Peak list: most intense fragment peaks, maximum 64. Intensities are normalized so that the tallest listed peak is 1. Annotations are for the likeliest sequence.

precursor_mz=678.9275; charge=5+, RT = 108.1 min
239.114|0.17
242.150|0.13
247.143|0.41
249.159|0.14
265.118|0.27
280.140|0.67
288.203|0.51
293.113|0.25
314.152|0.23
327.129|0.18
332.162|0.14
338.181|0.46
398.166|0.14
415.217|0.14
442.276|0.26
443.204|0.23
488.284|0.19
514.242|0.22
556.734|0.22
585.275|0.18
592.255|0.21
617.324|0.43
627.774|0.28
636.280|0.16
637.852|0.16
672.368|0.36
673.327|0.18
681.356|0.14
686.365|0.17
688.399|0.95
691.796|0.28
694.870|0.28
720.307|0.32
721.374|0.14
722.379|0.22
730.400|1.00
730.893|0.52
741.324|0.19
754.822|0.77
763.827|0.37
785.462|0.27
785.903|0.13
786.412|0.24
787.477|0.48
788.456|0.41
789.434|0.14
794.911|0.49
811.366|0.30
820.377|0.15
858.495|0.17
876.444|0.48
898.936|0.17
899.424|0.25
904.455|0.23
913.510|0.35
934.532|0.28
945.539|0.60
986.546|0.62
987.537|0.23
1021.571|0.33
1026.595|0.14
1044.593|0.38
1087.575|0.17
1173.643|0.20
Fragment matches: 288.203 y2 +IR, 488.284 y4 +AE, 617.324 y5 +E, 730.400 y6 +L, 858.495 y7 +K, 945.539 y8 +S, 1044.593 y9 +V, 1173.643 y10 +E, 637.852 y11++ +T, 694.870 y12++ +N, 794.911 y14++ +EA, 876.444 y15++ +Y, 280.140 b3 +AAH, 443.204 b4 +Y, 514.242 b5 +A, 585.275 b6 +A, 556.734 b11++, 592.255 b12++ +A, 627.774 b13++ +A, 691.796 b14++ +Q, 720.307 b15++ +G, 763.827 b16++ +S, 820.377 b17++ +L, 1026.595 y9-H2O, 686.365 y12-NH3++, 721.374 y13-H2O++, 785.903 y14-H2O++, 786.412 y14-NH3++, 754.822 b16-H2O++, 811.366 b17-H2O++, 265.118 internal YE-CO, 293.113 internal YE
Peptide matches: {"AAHYAASDGMHAAQGSLYEANTEVSKLEAEIR": "firm, 99%"}
Modifications: none; Precursor mass error: +1.9 ppm; Intensity explained: 53%; Bond coverage: 22 of 31; Species: Cupriavidus metallidurans; Measured neutral mass: 3389.601 Da; Order not shown by the fragments: A1-H3, S7-H11, E19-A20, A29-E30, I31-R32

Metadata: The sample is from Cupriavidus metallidurans CH34. Conditions of this sample: medium: Tris-buffered mineral salt medium with sodium gluconate. The sample was digested using trypsin. For these measurements the instrument was Orbitrap Exploris 480 and fragmentation was done by HCD.